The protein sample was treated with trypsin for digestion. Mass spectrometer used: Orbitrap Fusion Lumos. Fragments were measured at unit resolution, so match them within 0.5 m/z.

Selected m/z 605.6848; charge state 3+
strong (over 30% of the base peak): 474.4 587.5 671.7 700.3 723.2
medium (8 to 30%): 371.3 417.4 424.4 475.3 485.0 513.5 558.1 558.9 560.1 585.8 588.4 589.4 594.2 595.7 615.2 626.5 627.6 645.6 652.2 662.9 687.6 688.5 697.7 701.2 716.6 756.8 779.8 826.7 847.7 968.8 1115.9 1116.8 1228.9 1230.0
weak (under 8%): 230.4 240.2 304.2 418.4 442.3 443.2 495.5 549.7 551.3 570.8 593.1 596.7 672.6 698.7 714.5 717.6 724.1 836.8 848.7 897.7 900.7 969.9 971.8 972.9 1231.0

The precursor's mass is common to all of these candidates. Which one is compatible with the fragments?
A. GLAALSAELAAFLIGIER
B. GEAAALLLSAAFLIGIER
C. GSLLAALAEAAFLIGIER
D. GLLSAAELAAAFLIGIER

Option C.

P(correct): 0.99
Ion assignments: 230.4 = a3; 240.2 = b3-H2O; 304.2 = y2; 371.3 = b4; 417.4 = y3; 418.4 = y3 13C; 424.4 = b5-H2O or y7++; 442.3 = b5; 474.4 = y4; 475.3 = y4 13C; 485.0 = b11++; 513.5 = b6; 549.7 = b12-H2O++; 560.1 = y10++; 587.5 = y5; 595.7 = y11++; 615.2 = b13++; 626.5 = b7; 627.6 = b7 13C; 652.2 = y12++; 671.7 = b14++; 687.6 = y13++; 697.7 = b8; 698.7 = b8 13C; 700.3 = b15++; 723.2 = y14++; 756.8 = b16++; 779.8 = y15++; 826.7 = b9; 847.7 = y7; 848.7 = y7 13C; 897.7 = b10; 900.7 = y8-H2O; 968.8 = b11; 969.9 = b11 13C; 971.8 = y9-H2O; 1115.9 = b12; 1116.8 = b12 13C; 1228.9 = b13; 1230.0 = b13 13C